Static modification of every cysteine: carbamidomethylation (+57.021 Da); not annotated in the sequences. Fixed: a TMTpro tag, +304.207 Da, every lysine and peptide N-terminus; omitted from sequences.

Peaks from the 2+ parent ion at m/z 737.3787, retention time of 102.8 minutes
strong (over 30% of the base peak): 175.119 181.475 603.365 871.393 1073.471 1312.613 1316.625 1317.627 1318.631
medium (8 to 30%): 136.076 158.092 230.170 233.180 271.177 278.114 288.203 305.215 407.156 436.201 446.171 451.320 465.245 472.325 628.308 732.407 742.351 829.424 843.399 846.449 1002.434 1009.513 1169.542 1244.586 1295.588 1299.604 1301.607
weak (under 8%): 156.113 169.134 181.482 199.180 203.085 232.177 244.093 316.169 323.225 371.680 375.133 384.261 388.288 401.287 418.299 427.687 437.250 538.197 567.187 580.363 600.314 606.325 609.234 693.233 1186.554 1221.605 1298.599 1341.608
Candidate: CYNEMALIR
Certainty: 0.99
Mods: only the fixed ones; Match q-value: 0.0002; Precursor neutral mass: 1472.743 Da; Order not fixed by the main ion series: none
Identified fragments: imm. Y = 136.076 | y(1)-NH3 = 158.092 | y(1) = 175.119 | int. MA = 203.085 | int. NE = 244.093 | y(2)-NH3 = 271.177 | int. YN = 278.114 | y(2) = 288.203 | whole tag = 305.215 | int. MAL = 316.169 | int. NEM = 375.133 | y(3)-NH3 = 384.261 | y(3) = 401.287 | int. YNE = 407.156 | a(1) = 437.250 | int. NEMA = 446.171 | b(1) = 465.245 | y(4) = 472.325 | int. YNEM = 538.197 | a(2) = 600.314 | y(5) = 603.365 | b(2) = 628.308 | y(6) = 732.407 | b(3) = 742.351 | y(7)-NH3 = 829.424 | a(4) = 843.399 | y(7) = 846.449 | b(4) = 871.393 | b(5) = 1002.434 | y(8) = 1009.513 | b(6) = 1073.471 | b(7) = 1186.554

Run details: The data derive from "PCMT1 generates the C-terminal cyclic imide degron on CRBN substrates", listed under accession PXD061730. The study's record names Homo sapiens and Mus musculus. The digest was prepared with trypsin. Instrument and fragmentation method: Orbitrap Eclipse, HCD.